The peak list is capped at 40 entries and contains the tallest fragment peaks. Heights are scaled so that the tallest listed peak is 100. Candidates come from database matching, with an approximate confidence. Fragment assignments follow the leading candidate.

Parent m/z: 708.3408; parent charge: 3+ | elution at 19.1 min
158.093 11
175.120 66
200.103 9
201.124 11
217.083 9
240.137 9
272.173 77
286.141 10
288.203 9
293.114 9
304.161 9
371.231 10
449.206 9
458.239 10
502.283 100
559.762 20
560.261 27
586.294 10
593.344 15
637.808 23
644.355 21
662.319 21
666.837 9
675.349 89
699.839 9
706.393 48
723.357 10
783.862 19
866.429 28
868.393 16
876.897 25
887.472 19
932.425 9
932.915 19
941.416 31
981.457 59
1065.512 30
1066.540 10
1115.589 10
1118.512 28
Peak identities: y1-NH3 = 158.093, y1 = 175.120, y2 = 272.173, internal EK[Formyl] = 286.141, internal YE = 293.114, b3 = 371.231, internal YEK[Formyl] = 449.206, y4 = 458.239, y10++ = 559.762, y10++ iso1 = 560.261, y5 = 586.294, y11++ = 637.808, y6 = 723.357, y13++ = 783.862, y14-NH3++ = 868.393, y14++ = 876.897, y15-H2O++ = 932.425, y15-NH3++ = 932.915, y15++ = 941.416, y9 = 981.457, y10 = 1118.512
Putative IDs:
1. IKEWYEK[Formyl]HGNSHQGEPR, 0.90
Molecular formula: C93H135N29O29
Intensity explained: 52%
Backbone bonds with an ion: 11 of 16
Source protein: Keratin, type I cytoskeletal 10 (KRT10, P13645)
Residues: 178-194
Protein's organism: Homo sapiens

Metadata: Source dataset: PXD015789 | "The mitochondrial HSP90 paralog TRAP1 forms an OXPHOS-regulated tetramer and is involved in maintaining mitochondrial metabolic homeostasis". The sample comes from Homo sapiens. Conditions of this sample: strain: HEK293T; material: mitochondrial lysate pull-down; treatment: bait: TRAP1 wild type. The protease here was trypsin. Acquisition details: instrument Q Exactive, fragmentation HCD.